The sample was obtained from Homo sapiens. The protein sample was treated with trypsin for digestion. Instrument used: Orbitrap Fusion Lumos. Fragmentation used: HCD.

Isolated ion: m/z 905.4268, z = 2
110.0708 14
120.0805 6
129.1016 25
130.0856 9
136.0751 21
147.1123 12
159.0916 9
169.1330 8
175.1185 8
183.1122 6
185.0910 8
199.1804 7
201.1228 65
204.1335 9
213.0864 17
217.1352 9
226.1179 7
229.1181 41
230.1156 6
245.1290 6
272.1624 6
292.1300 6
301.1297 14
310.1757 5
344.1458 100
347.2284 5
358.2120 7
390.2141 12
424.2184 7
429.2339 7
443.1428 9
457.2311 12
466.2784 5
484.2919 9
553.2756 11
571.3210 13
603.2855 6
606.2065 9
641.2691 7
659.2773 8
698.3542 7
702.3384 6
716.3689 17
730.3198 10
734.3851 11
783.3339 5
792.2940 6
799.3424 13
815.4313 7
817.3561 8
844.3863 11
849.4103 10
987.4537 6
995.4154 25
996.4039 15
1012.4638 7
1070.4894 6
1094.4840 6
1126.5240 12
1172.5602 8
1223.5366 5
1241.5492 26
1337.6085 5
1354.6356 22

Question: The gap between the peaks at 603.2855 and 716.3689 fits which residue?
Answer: Spacing 113.0834 -> leucine or isoleucine (L/I), residue mass 113.0841.

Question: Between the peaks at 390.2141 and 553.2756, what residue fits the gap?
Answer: A residue mass of 163.0633, that of tyrosine (Y), matches the observed gap of 163.0615.

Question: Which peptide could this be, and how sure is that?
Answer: LMDDKLVPDDDYWGK
Probability correct: 99%

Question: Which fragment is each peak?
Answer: 129.1016 = y1-H2O; 130.0856 = y1-NH3; 136.0751 = imm Y; 147.1123 = y1; 159.0916 = imm W; 204.1335 = y2; 217.1352 = a2; 245.1290 = b2; 390.2141 = y3; 443.1428 = PDDD internal; 553.2756 = y4; 603.2855 = b5; 606.2065 = PDDDY internal; 698.3542 = b6-H2O; 716.3689 = b6; 783.3339 = y6; 815.4313 = b7; 995.4154 = y8; 1094.4840 = y9

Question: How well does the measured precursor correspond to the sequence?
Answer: The calculated m/z comes out at 905.4218, for an error of +5.5 ppm.

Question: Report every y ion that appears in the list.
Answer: y1, y2, y3, y4, y6, y8 and y9.